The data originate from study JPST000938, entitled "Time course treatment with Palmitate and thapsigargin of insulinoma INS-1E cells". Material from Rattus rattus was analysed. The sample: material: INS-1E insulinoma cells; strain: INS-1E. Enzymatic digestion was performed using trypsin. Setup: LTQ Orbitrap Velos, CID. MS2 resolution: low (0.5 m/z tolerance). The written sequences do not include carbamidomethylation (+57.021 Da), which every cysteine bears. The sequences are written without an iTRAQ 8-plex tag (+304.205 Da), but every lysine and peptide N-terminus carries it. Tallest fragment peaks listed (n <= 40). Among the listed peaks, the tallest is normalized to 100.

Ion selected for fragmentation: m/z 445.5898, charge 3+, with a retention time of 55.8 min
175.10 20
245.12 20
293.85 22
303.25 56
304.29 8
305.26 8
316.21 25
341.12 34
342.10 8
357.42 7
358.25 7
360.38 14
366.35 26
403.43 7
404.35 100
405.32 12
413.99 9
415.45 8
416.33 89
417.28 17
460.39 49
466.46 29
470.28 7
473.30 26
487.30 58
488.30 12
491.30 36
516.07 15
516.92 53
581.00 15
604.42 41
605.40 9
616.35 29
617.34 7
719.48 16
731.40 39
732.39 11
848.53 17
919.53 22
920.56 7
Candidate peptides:
1. VSLDEALQR | 0.99
Formula: C50[13C]7H99N16[15N]O19; Calculated monoisotopic mass: 1333.7508 Da; Precursor error: -2.4 ppm; Explained intensity: 84%; Backbone bonds with an ion: 8 of 8; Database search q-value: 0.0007; Precursor neutral mass: 1333.748 Da; Order not fixed by the main ion series: none
Labelled peaks: y1+ +R 175.10, y2+ +Q 303.25, y3+ +L 416.33, y4+ +A 487.30, y5+ +E 616.35, y6+ +D 731.40, y6++ 366.35, y8++ +SL 466.46, b1+ +V 404.35, b2+ +S 491.30, b3+ +L 604.42, b4+ +D 719.48, b4++ 360.38, b5+ +E 848.53, b6+ +A 919.53, b6++ 460.39, b7++ +L 516.92, b8++ +Q 581.00, y4-NH3+ 470.28, y6-H2O++ 357.42, y7-H2O++ 413.99, b2-H2O+ 473.30, b1+ iso1 405.32, y3+ iso1 417.28, y4+ iso1 488.30, b3+ iso1 605.40, y5+ iso1 617.34, y6+ iso1 732.39, b6+ iso1 920.56